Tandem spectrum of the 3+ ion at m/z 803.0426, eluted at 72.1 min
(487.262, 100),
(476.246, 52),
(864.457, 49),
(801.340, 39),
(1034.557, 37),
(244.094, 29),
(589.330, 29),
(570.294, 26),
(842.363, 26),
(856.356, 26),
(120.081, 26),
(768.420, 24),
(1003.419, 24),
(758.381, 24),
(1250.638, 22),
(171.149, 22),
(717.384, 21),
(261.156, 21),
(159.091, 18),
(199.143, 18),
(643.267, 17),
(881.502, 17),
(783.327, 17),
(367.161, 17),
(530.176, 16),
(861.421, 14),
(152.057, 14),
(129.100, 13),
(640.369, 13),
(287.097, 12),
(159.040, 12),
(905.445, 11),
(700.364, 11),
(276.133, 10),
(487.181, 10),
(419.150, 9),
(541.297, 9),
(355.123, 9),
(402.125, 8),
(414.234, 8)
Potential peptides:
1. [Carbamyl]-DQDQLQAWESEGLFQISQNK, good
Modifications: carbamylation on the N-terminus; Monoisotopic mass: 2406.1088 Da; Share of listed intensity explained: 45%; Cleavages seen: 12 of 19; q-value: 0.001; Organism: Homo sapiens; Measured neutral mass: 2406.106 Da
Fragment assignments:
120.081,imm. F
159.040,b1
159.091,imm. W
244.094,internal QD
261.156,y2
276.133,internal FQ
287.097,b2
402.125,b3
476.246,y4
589.330,y5
643.267,b5
700.364,y6-NH3
717.384,y6
842.363,b7
864.457,y7
1034.557,y9
1250.638,y11

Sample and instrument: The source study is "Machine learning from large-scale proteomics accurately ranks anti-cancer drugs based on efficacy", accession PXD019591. The sample analysed here came from Homo sapiens. Protease for the digest: trypsin. Note that the instrument was Q Exactive Plus.